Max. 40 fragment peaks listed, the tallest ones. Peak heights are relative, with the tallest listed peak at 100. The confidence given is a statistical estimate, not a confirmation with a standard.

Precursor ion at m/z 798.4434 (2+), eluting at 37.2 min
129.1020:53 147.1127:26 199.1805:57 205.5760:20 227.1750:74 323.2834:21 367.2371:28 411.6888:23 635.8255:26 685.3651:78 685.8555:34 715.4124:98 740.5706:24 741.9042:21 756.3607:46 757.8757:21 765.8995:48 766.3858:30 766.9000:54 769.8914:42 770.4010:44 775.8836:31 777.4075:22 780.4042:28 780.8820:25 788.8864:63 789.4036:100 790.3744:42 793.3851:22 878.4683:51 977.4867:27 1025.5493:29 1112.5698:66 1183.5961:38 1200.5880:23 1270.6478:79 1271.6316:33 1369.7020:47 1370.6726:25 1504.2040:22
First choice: ILVSASFYPSVERK - 99%
Molecular formula: C74H118N18O21
Theoretical neutral mass: 1594.8719 Da
Intensity explained: 45%
Neutral mass: 1594.872 Da
Annotation: y1+ at 147.1127; y6+ at 715.4124; y7+ at 878.4683; y8+ at 1025.5493; y9+ at 1112.5698; y10+ at 1183.5961; y11+ at 1270.6478; y11++ at 635.8255; y12+ at 1369.7020; y12++ at 685.3651; y13++ at 741.9042; b2+ at 227.1750; y1-H2O+ at 129.1020; a2+ at 199.1805

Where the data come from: Sample conditions: run type: standard. Fragmentation by HCD. These are synthetic peptides, not a digest.